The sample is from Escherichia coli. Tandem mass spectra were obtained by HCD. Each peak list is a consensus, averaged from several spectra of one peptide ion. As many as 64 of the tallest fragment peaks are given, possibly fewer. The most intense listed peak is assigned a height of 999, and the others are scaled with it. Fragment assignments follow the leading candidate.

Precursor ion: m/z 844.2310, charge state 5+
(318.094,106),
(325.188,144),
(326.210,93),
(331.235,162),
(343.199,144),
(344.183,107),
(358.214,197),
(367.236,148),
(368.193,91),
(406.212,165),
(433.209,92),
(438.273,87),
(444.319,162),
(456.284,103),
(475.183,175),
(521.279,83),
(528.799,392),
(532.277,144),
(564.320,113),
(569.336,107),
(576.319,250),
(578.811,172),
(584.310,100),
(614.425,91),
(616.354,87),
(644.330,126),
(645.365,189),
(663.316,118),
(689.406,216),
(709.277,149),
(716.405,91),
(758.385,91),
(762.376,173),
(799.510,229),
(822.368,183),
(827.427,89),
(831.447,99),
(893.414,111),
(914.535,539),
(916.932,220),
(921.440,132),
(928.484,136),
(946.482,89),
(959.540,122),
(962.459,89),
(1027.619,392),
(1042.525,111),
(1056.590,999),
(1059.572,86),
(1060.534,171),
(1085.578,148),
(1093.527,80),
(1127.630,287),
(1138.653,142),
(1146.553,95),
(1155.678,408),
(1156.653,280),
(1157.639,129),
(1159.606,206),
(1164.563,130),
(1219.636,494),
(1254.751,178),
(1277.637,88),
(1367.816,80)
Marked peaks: 406.212: y3, 576.319: y5, 689.406: y6, 959.540: y9, 1056.590: y10, 528.799: y10++, 1127.630: y11, 564.320: y11++, 433.209: b4, 532.277: b5, 645.365: b6, 716.405: b7, 946.482: b9, 1060.534: b10, 1159.606: b11, 827.427: b8-H2O, 928.484: b9-H2O, 1042.525: b10-H2O, 318.094: internal-SDD, 325.188: internal-VAPG, 368.193: internal-PGNV
Shortlist:
- FGVEVIAETNVPLDPNVHQAIAMVESDDVAPGNVLGIMQK	probable, 90%
Modified residues: none; Cleavages seen: 13 of 39; Protein: Protein GrpE (grpE, P09372); Location: 137-176; Taxon: Escherichia coli; Order not shown by the fragments: F1-E4, E8-T9, P12-V29, G32-V34, G36-I37, M38-K40